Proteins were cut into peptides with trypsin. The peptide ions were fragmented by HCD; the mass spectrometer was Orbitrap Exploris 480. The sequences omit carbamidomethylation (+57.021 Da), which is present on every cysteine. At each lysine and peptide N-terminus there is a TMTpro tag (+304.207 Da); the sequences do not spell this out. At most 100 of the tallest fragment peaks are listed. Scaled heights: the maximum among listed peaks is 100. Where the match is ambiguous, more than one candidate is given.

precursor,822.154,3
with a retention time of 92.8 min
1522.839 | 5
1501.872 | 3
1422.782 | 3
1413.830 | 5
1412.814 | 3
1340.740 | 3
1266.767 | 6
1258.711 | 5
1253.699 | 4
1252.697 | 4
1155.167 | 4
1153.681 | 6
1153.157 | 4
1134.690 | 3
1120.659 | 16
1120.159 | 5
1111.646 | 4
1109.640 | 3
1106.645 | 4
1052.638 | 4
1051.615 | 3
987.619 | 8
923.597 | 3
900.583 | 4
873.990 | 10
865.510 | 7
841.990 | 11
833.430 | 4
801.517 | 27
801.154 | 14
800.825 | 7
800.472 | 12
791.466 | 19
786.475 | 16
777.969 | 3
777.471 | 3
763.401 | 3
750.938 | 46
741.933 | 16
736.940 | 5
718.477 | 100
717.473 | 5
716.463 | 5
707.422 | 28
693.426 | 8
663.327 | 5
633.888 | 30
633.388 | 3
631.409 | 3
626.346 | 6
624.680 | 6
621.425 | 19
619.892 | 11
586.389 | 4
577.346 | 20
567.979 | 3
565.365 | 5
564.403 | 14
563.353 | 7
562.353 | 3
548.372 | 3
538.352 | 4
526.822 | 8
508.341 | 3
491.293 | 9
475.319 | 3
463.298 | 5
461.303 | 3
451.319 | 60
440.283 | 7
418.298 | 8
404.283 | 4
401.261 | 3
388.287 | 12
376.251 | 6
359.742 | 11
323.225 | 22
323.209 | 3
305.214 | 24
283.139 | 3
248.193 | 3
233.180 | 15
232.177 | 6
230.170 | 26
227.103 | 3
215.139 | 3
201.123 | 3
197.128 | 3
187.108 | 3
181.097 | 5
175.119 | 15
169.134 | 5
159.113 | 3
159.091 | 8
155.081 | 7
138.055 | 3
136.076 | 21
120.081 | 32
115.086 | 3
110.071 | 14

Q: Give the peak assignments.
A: 451.319: y1 +K; 564.403: y2 +L; 621.425: y3 +G; 718.477: y4 +P; 359.742: y4++; 865.510: y5 +M[+15.9949]; 1051.615: y7 +SV; 1412.814: y10 +TLF; 491.293: b1 +W; 923.597: b2 +K; 1052.638: b3 +E; 526.822: b3++; 1153.681: b4 +T; 577.346: b4++; 1266.767: b5 +L; 633.888: b5++; 1413.830: b6 +F; 707.422: b6++; 750.938: b7++ +S; 800.472: b8++ +V; 873.990: b9++ +M[+15.9949]; 801.517: y5-CH4SO; 900.583: y6-CH4SO; 987.619: y7-CH4SO; 1134.690: y8-CH4SO; 741.933: b7-H2O++; 791.466: b8-H2O++; 463.298: a1; 800.825: precursor-CH4SO+++; 155.081: internal PG; 159.113: internal SV-CO; 187.108: internal SV; 197.128: internal TL-H2O; 215.139: internal TL; 562.353: internal KE; 120.081: imm(F); 159.091: imm(W); 305.214: whole tag; 801.154: precursor-CH4SO+++ iso1

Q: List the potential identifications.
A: WKETLFSVM[+15.9949]PGLK
Confidence: confident, 99%

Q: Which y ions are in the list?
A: y1, y2, y3, y4, y5, y7 and y10.

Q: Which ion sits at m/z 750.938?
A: Identity of m/z 750.938: b7++ - the first 7 residues (WKETLFS), charge 2+.

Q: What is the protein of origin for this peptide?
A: Inter-alpha-trypsin inhibitor heavy chain H4 (ITIH4, Q14624), residues 814 to 826.